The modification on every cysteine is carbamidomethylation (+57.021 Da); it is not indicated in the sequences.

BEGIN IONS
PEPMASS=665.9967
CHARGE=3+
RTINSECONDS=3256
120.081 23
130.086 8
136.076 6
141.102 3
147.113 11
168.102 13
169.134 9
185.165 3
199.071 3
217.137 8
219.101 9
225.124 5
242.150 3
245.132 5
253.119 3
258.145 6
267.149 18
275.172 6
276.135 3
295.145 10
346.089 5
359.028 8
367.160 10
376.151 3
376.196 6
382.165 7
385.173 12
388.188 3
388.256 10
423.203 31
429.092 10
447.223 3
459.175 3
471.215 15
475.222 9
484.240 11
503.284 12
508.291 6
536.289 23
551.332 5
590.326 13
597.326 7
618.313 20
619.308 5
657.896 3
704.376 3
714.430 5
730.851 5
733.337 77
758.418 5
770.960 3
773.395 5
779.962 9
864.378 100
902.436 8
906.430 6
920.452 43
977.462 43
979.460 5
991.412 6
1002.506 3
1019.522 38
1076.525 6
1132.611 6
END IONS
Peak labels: 120.08 immonium F; 130.09 y1-NH3+; 147.11 y1+; 217.14 internal LM-CO; 242.15 internal QI; 245.13 internal LM; 258.15 y2-NH3+; 267.15 a2+; 275.17 y2+; 276.14 internal FQ; 295.15 b2+; 346.09 internal DDD; 385.17 internal PASE; 388.26 y3+; 423.20 b3+; 459.18 internal DDDL; 484.24 internal PASEV; 503.28 y4+; 508.29 a4+; 536.29 b4+; 597.33 internal PASEVL; 618.31 y5+; 704.38 b6+; 730.85 y13++; 733.34 y6+; 773.40 b7-H2O+; 864.38 y7+; 902.44 b8-H2O+; 920.45 b8+; 977.46 y8+; 1019.52 b9+; 1076.53 y9+; 1132.61 b10+
Suggested sequence: FFQIPASEVLMDDDLQK [99%]
Calculated monoisotopic mass: 1994.9659 Da
Share of listed intensity explained: 75%
Cleavages seen: 13 of 16
Protein match: Protection of telomeres protein 1 (POT1, Q9NUX5)
Residues: 565-581
Species: Homo sapiens
Precursor neutral mass: 1994.968 Da

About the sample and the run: Species of origin: Homo sapiens. Digestion protease: trypsin. The peptide ions were fragmented by HCD.